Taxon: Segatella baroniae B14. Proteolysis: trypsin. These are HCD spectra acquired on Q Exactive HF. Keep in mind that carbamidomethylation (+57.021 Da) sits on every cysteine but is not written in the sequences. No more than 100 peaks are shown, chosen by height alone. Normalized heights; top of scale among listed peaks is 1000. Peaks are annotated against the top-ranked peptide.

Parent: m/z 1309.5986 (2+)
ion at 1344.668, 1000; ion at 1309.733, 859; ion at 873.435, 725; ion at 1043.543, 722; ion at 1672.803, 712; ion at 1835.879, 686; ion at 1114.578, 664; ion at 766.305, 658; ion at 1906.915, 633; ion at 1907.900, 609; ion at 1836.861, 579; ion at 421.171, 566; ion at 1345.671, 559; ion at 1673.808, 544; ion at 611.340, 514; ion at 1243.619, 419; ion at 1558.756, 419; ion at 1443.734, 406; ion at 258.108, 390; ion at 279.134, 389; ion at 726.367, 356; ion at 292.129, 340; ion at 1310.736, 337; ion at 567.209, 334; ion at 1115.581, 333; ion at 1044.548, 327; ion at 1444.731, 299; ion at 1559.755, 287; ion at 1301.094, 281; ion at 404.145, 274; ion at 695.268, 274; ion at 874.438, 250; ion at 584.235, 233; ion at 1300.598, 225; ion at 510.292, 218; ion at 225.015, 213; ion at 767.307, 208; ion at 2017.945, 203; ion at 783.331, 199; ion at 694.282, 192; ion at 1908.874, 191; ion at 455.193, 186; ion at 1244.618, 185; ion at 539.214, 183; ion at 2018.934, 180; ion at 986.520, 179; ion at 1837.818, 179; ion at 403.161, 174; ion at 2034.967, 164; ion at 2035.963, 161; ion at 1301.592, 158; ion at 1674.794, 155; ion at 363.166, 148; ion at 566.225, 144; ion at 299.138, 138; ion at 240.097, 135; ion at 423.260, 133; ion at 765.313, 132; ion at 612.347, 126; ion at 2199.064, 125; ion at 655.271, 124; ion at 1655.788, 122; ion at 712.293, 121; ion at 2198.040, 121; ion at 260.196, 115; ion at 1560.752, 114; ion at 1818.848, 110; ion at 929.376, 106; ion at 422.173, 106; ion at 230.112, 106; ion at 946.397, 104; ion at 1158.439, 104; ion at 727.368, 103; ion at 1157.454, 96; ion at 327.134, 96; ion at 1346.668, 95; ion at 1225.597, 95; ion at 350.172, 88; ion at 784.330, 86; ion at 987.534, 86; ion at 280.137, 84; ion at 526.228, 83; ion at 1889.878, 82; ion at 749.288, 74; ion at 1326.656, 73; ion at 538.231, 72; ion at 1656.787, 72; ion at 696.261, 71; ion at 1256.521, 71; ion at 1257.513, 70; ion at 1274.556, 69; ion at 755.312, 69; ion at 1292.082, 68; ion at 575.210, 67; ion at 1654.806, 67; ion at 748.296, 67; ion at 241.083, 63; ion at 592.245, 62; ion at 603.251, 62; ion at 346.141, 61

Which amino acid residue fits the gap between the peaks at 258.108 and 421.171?
The distance between the peaks is 163.063, which fits the residue mass of tyrosine (Y), 163.063.

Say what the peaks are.
y2 = 260.196 | y3 = 423.260 | y4 = 510.292 | y5 = 611.340 | y6 = 726.367 | y7 = 873.435 | y8 = 986.520 | y9 = 1043.543 | y10 = 1114.578 | y11 = 1243.619 | y12 = 1344.668 | y13 = 1443.734 | y14 = 1558.756 | y15 = 1672.803 | y16 = 1835.879 | y17 = 1906.915 | y18 = 2034.967 | y19 = 2198.040 | b2 = 258.108 | b3 = 421.171 | b4 = 584.235 | b5 = 712.293 | b6 = 783.331 | b7 = 946.397 | y12-H2O = 1326.656 | y15-H2O = 1654.806 | y15-NH3 = 1655.788 | y16-NH3 = 1818.848 | y17-NH3 = 1889.878 | y18-NH3 = 2017.945 | b2-H2O = 240.097 | b2-NH3 = 241.083 | b3-H2O = 403.161 | b3-NH3 = 404.145 | b4-H2O = 566.225 | b4-NH3 = 567.209 | b5-H2O = 694.282 | b5-NH3 = 695.268 | b6-H2O = 765.313 | b6-NH3 = 766.305 | b9-H2O = 1157.454 | b9-NH3 = 1158.439 | b10-H2O = 1256.521 | a2 = 230.112 | p-H2O^2+ = 1300.598 | int(YQ) = 292.129 | int(YY-CO) = 299.138 | int(YY) = 327.134 | int(YQA) = 363.166 | int(YYQ) = 455.193 | int(YYQA) = 526.228 | b3 13C = 422.173 | y5 13C = 612.347 | y6 13C = 727.368 | b6-NH3 13C = 767.307 | b6 13C = 784.330 | y7 13C = 874.438 | y9 13C = 1044.548 | y10 13C = 1115.581 | y11 13C = 1244.618 | p-H2O^2+ 13C = 1301.094 | p-H2O^2+ 13C2 = 1301.592 | y12 13C = 1345.671 | y12 13C2 = 1346.668 | y13 13C = 1444.731 | y14 13C = 1559.755 | y14 13C2 = 1560.752 | y15-NH3 13C = 1656.787 | y15 13C = 1673.808 | y18-NH3 13C = 2018.934 | y18 13C = 2035.963

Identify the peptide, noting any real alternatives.
  QEYYQAYNDVTEAGIFDTSYLK [99%]

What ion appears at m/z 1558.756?
m/z: 1558.756 | Ion: y14 | Description: the last 14 residues (DVTEAGIFDTSYLK), charge 1+